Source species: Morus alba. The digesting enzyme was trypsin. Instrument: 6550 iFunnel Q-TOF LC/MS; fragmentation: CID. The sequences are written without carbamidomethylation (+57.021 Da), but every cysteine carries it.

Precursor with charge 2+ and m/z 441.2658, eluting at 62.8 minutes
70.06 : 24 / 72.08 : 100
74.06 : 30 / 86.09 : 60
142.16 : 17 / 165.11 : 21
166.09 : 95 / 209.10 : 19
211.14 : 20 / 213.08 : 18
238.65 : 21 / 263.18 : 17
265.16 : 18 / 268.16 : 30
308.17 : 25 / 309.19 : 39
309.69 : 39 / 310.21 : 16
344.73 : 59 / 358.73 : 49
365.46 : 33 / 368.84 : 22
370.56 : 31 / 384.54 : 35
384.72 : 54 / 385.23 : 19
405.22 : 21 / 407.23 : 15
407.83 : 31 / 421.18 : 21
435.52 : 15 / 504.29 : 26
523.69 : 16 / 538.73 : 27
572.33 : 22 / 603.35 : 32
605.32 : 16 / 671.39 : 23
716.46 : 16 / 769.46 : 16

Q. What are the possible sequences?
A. LPVAHVVF - 90%

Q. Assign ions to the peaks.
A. y1 at 166.09, y2 at 265.16, y5 at 572.33, y6 at 671.39, y7 2+ at 384.72, b2 at 211.14, b3 at 310.21, b6 2+ at 309.19, b7 at 716.46, b7 2+ at 358.73, imm. P at 70.06, imm. V at 72.08, imm. L/I at 86.09

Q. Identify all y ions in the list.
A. y1, y2, y5, y6 and y7.

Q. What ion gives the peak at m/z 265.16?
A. The annotation at m/z 265.16 is y2, which stands for the last 2 residues (VF), charge 1+.